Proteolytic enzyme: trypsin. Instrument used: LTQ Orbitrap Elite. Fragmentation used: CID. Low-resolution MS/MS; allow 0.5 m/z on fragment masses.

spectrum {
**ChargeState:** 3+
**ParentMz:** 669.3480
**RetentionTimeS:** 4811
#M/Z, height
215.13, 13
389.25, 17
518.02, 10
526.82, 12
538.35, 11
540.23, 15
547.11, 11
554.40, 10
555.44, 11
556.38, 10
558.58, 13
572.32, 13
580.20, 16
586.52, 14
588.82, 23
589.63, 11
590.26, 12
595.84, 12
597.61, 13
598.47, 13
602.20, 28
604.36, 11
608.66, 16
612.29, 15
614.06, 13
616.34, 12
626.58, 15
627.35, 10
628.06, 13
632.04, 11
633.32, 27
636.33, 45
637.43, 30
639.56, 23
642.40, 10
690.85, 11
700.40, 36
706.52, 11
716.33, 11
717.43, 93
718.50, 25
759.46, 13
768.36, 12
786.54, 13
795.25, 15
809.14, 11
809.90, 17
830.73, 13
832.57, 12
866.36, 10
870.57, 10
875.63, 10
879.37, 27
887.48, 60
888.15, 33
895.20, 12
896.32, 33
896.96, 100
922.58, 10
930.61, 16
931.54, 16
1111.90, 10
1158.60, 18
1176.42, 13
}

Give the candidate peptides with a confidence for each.
TITLEVESSDTIDNVK[Carbamyl]AK, probability 90%

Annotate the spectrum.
{"389.25": "y3", "717.43": "y6", "931.54": "y8", "526.82": "y14+++", "896.32": "y16++", "215.13": "b2", "786.54": "b7", "538.35": "b10++", "1176.42": "b11", "588.82": "b11++", "895.20": "b16++", "930.61": "b17++", "700.40": "y6-NH3", "887.48": "y16-H2O++", "540.23": "b5-H2O", "768.36": "b7-H2O", "718.50": "y6 isotope"}

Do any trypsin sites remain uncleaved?
No, none.

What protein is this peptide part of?
Ubiquitin (P69326, Triticum aestivum), residues 12 to 29; it is shared, with other genes numbering 89.

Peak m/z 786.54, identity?
The peak at m/z 786.54 belongs to b7, i.e. the first 7 residues (TITLEVE), charge 1+.